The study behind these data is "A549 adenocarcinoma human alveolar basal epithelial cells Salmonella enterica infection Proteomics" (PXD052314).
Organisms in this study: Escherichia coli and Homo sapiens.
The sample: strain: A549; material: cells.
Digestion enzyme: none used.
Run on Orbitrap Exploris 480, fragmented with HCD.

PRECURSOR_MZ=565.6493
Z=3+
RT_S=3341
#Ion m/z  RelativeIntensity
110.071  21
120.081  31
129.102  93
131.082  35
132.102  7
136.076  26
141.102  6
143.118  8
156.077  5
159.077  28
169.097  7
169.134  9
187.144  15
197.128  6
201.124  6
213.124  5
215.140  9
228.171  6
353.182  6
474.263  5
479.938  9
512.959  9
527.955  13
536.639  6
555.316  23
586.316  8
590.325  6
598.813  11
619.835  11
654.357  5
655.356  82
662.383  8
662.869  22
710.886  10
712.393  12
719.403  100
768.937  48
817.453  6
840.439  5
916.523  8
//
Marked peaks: 132.102: y1, 840.439: y6, 555.316: y8++, 619.835: y9++, 655.356: y10++, 719.403: y11++, 479.938: y11+++, 768.937: y12++, 512.959: y12+++, 536.639: y13+++, 159.077: b2, 586.316: b6, 710.886: y11-NH3++, 131.082: a2, 228.171: internal VK, 120.081: imm. F, 136.076: imm. Y
Ranked matches:
#1 SAVKAELRQYFRNL (almost certain)
Formula: C76H123N23O21
Calculated monoisotopic mass: 1693.9264 Da
Precursor mass error: -0.2 ppm
Intensity explained: 60%
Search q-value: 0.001
Protein match: Serine/threonine-protein phosphatase 2A 65 kDa regulatory subunit A alpha isoform (PPP2R1A, P30153)
Residues: 160-173
Observed mass: 1693.926 Da